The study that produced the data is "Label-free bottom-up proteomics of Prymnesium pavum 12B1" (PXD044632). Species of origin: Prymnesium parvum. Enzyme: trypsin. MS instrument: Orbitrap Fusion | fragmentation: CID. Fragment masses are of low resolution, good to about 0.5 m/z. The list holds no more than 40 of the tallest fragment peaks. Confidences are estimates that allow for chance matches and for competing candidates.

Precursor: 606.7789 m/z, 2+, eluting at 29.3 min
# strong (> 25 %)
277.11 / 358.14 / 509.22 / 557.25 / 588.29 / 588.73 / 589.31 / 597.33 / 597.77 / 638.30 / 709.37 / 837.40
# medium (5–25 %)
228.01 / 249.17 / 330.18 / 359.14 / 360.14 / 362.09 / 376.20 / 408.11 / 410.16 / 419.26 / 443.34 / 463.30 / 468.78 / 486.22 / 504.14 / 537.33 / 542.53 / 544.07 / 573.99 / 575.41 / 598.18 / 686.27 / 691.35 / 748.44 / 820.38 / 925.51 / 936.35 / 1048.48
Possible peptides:
- EFVQAEM[+15.9949]NTK - very strong
Modified residues: oxidation on M7; Chemical formula: C51H81N13O19S; Precursor mass error: -4.9 ppm; Bond coverage: 7 of 9; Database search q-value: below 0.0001; Taxon: Prymnesium parvum
Interpreted peaks:
y3 362.09
y4 509.22
y5 638.30
y6 709.37
y7 837.40
y7^2+ 419.26
y8 936.35
y8^2+ 468.78
y9^2+ 542.53
b2 277.11
b3 376.20
b4 504.14
b5 575.41
y6-H2O 691.35
y7-NH3 820.38
y7-H2O^2+ 410.16
b3-H2O 358.14
b4-H2O 486.22
b5-H2O 557.25
b6-H2O 686.27
b9-H2O 1048.48
a2 249.17
parent-H2O^2+ 597.77